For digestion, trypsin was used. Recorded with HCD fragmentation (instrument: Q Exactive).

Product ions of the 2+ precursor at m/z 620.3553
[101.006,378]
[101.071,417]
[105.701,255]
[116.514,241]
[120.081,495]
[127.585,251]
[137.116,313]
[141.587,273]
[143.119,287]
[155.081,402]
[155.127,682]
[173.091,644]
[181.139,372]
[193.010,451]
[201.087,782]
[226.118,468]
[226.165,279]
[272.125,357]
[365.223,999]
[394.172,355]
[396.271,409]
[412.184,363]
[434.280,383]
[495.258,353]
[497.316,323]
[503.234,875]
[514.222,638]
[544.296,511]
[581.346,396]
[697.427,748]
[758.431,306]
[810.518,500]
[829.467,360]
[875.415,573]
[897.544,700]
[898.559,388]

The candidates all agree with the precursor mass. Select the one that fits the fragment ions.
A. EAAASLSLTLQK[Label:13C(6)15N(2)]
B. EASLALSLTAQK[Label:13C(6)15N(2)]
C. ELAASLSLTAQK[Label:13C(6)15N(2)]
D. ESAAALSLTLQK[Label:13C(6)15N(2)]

A; EAAASLSLTLQK[Label:13C(6)15N(2)]. The number of matched b and y ions is 8 for A, 2 for B, 1 for C and 5 for D.

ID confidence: 0.99
What each peak is: y1 155.127, y3 396.271, y4 497.316, y6 697.427, y7 810.518, y8 897.544, b2 201.087, b3 272.125, y1-H2O 137.116, b5-H2O 412.184, a2 173.091, imm. Q 101.071